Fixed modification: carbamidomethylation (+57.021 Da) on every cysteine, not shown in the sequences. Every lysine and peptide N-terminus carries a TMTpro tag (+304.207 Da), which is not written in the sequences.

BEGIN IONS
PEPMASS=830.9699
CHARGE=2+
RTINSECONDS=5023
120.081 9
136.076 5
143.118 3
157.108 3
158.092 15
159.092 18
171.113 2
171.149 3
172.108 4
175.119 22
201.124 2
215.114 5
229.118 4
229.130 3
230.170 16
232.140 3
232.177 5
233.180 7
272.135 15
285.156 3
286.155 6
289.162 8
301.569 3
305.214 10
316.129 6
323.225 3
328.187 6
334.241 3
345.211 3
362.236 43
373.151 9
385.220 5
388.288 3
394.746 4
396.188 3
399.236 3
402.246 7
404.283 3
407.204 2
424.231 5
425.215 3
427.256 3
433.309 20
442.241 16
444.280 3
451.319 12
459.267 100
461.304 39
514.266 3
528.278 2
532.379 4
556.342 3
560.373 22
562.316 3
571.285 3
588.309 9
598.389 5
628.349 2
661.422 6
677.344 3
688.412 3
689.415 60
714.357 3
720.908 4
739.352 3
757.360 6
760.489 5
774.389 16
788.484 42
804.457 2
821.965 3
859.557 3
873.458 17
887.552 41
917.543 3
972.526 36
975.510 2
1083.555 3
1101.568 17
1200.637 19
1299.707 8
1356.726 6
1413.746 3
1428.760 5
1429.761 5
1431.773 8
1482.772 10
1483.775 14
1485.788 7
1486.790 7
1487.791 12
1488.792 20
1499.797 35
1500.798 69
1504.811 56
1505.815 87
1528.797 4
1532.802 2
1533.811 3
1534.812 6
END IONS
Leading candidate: GVVEVVWEGLGGR
ID confidence: 0.99
Other possibilities: n/a
Modifications: only the fixed ones
Molecular formula: C69[13C]7H122N18[15N]2O21
Calculated mass: 1659.9269 Da
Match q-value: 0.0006
Precursor neutral mass: 1659.925 Da
Ion assignments: 175.119 y1 +R, 232.140 y2 +G, 289.162 y3 +G, 402.246 y4 +L, 459.267 y5 +G, 588.309 y6 +E, 774.389 y7 +W, 873.458 y8 +V, 972.526 y9 +V, 1101.568 y10 +E, 1200.637 y11 +V, 1299.707 y12 +V, 362.236 b1 +G, 461.304 b2 +V, 560.373 b3 +V, 689.415 b4 +E, 788.484 b5 +V, 887.552 b6 +V, 157.108 y1-H2O, 158.092 y1-NH3, 215.114 y2-NH3, 272.135 y3-NH3, 385.220 y4-NH3, 442.241 y5-NH3, 571.285 y6-NH3, 757.360 y7-NH3, 1083.555 y10-H2O, 334.241 a1, 433.309 a2, 532.379 a3, 661.422 a4, 760.489 a5, 859.557 a6, 821.965 precursor-H2O++, 143.118 int GL-CO, 171.113 int GL, 201.124 int VE-CO, 229.118 int VE, 285.156 int GLGG, 286.155 int VW, 316.129 int WE, 328.187 int VVE, 373.151 int WEG, 427.256 int VVEV, 514.266 int EVVW, 159.092 imm(W), 305.214 whole tag

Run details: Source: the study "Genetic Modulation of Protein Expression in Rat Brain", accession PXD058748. Taxonomy: Rattus norvegicus. Sample details: material: whole brain. Proteins were proteolysed with trypsin. Instrument: Orbitrap Fusion; fragmentation: HCD.